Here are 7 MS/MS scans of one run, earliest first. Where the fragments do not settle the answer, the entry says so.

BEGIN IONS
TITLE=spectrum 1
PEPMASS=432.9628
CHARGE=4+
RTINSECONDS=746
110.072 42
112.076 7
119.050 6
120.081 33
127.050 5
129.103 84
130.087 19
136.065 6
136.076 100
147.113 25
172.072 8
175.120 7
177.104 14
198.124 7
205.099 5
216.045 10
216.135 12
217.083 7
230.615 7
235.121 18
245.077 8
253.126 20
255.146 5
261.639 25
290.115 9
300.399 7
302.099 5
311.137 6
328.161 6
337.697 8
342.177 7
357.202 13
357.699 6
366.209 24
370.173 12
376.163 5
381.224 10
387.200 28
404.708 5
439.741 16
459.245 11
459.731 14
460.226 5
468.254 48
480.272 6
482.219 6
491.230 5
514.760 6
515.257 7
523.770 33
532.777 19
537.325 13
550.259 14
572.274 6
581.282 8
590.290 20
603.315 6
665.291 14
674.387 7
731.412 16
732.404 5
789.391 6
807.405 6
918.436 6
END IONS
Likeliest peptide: SKGNYDEGFGHRPHK 99%
Modifications: none
Monoisotopic mass: 1727.8128 Da
Precursor error: +5.4 ppm
Intensity explained: 74%
Protein: LIM domain and actin-binding protein 1 (LIMA1, Q9UHB6)
Organism: Homo sapiens
What each peak is: 110.072 imm. H, 120.081 imm. F, 129.103 y1-18, 130.087 y1-17, 136.076 imm. Y, 147.113 y1, 172.072 internal-GN, 177.104 internal-GF-28, 198.124 b2-18, 205.099 internal-GF, 216.135 b2, 217.083 internal-DE-28, 235.121 internal-PH, 245.077 internal-DE, 255.146 b3-18, 302.099 internal-DEG, 337.697 y5(2+), 357.699 y6-17(2+), 366.209 y6(2+), 370.173 b4-17, 381.224 y3, 387.200 b4, 439.741 y7(2+), 468.254 y8(2+), 523.770 y9-18(2+), 532.777 y9(2+), 537.325 y4, 550.259 b5, 581.282 y10-18(2+), 590.290 y10(2+), 665.291 b6, 674.387 y5, 731.412 y6

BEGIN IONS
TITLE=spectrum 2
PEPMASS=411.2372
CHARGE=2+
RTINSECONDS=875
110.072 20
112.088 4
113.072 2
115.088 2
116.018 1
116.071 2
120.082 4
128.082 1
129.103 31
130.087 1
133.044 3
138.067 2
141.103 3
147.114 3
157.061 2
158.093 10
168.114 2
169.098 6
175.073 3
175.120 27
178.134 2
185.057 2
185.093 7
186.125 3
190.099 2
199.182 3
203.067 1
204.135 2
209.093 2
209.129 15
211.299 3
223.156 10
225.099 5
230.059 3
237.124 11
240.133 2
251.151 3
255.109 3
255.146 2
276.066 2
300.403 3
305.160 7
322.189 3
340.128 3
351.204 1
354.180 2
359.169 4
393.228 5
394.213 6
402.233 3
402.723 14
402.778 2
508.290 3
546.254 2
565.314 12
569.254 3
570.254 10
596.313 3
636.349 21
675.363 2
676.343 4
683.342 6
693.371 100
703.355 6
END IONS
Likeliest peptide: KGAGSVFR 95%
Modifications: none
Monoisotopic mass: 820.4555 Da
Precursor error: +5.2 ppm
Intensity explained: 52%
Protein: Large ribosomal subunit protein uL2 (RPL8, P62917)
Organism: Homo sapiens
What each peak is: 112.088 imm. R-17, 120.082 imm. F, 158.093 y1-17, 168.114 b2-18, 169.098 b2-17, 175.120 y1, 186.125 b2, 240.133 b3-17, 305.160 y2-17, 322.189 y2, 402.233 precursor-18(2+), 402.723 precursor-17(2+), 508.290 y4, 565.314 y5, 636.349 y6, 675.363 y7-18, 676.343 y7-17, 693.371 y7

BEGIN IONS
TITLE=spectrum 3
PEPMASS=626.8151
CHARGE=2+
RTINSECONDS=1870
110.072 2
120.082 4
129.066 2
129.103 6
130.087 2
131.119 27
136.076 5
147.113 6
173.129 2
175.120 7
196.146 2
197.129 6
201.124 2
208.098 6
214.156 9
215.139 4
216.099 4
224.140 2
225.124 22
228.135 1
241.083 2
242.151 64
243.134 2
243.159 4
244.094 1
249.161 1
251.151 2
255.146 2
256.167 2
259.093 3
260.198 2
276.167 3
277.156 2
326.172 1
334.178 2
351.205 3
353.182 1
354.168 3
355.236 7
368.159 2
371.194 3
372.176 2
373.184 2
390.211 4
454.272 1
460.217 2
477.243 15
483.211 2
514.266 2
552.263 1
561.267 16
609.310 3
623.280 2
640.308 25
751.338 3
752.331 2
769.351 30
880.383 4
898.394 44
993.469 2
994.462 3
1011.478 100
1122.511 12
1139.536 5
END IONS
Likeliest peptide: IQLEEYSNTR 99%
Modifications: none
Monoisotopic mass: 1251.6095 Da
Precursor error: +4.9 ppm
Intensity explained: 80%
Protein: Cyclic GMP-AMP synthase (CGAS, Q8N884)
Organism: Homo sapiens
What each peak is: 136.076 imm. Y, 175.120 y1, 214.156 a2, 215.139 internal-LE-28, 216.099 internal-NT, 224.140 b2-18, 225.124 b2-17, 241.083 internal-EE-18, 242.151 b2, 243.134 internal-LE, 259.093 internal-EE, 276.167 y2, 353.182 internal-QLE-18, 354.168 internal-LEE-18, 355.236 b3, 371.194 internal-QLE, 372.176 internal-LEE, 373.184 y3-17, 390.211 y3, 460.217 y4-17, 477.243 y4, 561.267 y9-18(2+), 623.280 y5-17, 640.308 y5, 751.338 y6-18, 752.331 y6-17, 769.351 y6, 880.383 y7-18, 898.394 y7, 993.469 y8-18, 1011.478 y8, 1122.511 y9-17, 1139.536 y9

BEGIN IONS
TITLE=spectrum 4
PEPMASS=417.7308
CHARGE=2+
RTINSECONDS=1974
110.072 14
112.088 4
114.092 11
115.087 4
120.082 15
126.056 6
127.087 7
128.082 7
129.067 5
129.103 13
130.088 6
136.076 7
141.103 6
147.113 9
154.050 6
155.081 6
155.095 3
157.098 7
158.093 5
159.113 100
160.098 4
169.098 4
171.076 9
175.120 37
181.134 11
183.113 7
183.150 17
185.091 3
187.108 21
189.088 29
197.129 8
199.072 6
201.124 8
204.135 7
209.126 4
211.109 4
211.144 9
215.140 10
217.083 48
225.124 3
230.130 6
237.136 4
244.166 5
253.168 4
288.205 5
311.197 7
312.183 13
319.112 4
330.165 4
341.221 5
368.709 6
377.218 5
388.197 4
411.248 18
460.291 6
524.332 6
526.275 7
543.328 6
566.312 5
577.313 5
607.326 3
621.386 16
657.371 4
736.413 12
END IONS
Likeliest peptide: LNM[+15.9949]ATLR 90%
Modifications: oxidation on M3
Monoisotopic mass: 833.4429 Da
Precursor error: +4.9 ppm
Intensity explained: 11%
Protein: ATP-dependent RNA helicase A (DHX9, Q08211)
Organism: Homo sapiens
What each peak is: 112.088 imm. R-17, 158.093 y1-17, 175.120 y1, 211.109 b2-17, 288.205 y2, 460.291 y4, 543.328 y5-64, 607.326 y5, 657.371 y6-64

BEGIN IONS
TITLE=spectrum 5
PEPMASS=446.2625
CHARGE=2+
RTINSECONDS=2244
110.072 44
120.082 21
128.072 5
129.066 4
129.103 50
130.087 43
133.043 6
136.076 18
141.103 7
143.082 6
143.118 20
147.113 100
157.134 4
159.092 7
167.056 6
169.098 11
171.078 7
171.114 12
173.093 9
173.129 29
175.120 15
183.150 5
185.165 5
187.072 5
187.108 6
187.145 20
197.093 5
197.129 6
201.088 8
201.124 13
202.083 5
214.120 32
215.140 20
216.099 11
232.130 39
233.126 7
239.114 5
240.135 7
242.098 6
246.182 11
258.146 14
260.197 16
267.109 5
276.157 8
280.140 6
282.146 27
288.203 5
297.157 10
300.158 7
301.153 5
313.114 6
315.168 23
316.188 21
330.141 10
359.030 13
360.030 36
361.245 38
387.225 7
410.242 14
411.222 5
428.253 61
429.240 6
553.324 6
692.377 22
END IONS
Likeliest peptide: no reliable match

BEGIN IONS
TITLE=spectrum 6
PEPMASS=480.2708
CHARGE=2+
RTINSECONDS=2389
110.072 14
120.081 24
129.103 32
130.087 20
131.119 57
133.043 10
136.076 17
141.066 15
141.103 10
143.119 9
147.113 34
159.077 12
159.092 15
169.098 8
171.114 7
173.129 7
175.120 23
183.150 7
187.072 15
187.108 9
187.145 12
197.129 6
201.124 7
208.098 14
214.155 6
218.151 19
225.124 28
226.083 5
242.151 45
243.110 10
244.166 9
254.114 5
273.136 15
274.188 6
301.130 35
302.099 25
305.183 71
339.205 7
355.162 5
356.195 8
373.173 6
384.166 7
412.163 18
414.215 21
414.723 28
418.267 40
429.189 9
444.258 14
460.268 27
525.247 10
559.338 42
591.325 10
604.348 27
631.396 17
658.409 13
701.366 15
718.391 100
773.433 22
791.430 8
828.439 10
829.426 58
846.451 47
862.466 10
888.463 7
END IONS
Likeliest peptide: IQNWLSAK 99%
Modifications: none
Monoisotopic mass: 958.5236 Da
Precursor error: +3.6 ppm
Intensity explained: 59%
Protein: Cyclic GMP-AMP synthase (CGAS, Q8N884)
Organism: Homo sapiens
What each peak is: 129.103 y1-18, 130.087 y1-17, 141.066 internal-SA-18, 147.113 y1, 159.077 internal-SA, 159.092 imm. W, 201.124 y2-17, 214.155 a2, 218.151 y2, 225.124 b2-17, 242.151 b2, 243.110 internal-QN, 273.136 internal-NW-28, 301.130 internal-NW, 305.183 y3, 356.195 b3, 414.215 internal-NWL, 414.723 y7-18(2+), 418.267 y4, 429.189 internal-QNW, 525.247 b4-17, 604.348 y5, 701.366 y6-17, 718.391 y6, 828.439 y7-18, 829.426 y7-17, 846.451 y7

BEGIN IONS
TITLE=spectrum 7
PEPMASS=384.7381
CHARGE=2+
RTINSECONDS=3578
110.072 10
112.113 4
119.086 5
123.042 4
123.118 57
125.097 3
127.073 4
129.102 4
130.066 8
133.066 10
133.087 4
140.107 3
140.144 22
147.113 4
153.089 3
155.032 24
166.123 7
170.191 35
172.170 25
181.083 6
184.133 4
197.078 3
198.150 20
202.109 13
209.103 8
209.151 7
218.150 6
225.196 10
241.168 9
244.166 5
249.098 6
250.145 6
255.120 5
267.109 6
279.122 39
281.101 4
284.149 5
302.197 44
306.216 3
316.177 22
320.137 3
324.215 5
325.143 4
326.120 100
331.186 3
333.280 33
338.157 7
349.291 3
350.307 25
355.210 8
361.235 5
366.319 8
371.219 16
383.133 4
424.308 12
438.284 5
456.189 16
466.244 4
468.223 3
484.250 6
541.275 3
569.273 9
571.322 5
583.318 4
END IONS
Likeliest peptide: no peptide assigned

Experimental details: Species of origin: Homo sapiens. Enzyme used for proteolysis: trypsin. Mass spectrometer Q Exactive, fragmentation HCD.